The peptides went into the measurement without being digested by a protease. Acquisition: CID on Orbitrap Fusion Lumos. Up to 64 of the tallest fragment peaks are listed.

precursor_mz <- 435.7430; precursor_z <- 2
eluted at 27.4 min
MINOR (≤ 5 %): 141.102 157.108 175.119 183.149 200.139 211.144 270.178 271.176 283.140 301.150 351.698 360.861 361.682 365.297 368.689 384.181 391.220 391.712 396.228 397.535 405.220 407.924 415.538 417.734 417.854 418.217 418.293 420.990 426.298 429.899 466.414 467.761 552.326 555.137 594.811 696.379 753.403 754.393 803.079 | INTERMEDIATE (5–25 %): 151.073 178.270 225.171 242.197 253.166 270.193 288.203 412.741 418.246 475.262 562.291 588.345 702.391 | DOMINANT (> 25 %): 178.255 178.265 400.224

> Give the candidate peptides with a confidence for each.
APNLRGSGV (very strong)

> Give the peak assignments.
| m/z | ion |
|---|---|
| 475.26 | y5 |
| 588.35 | y6 +L |
| 702.39 | y7 +N |
| 351.70 | y7^2 |
| 400.22 | y8^2 +P |
| 283.14 | b3 +APN |
| 396.23 | b4 +L |
| 552.33 | b5 +R |
| 696.38 | b7 +GS |
| 753.40 | b8 +G |
| 301.15 | y4-H2O |
| 391.22 | y8-H2O^2 |
| 391.71 | y8-NH3^2 |
| 368.69 | b8-NH3^2 |
| 141.10 | a2 |

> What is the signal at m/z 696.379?
Ion b7 is the peak at m/z 696.379: the first 7 residues (APNLRGS), charge 1+.

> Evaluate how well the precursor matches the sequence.
theoretical_mz=435.7432; error=-0.5 ppm.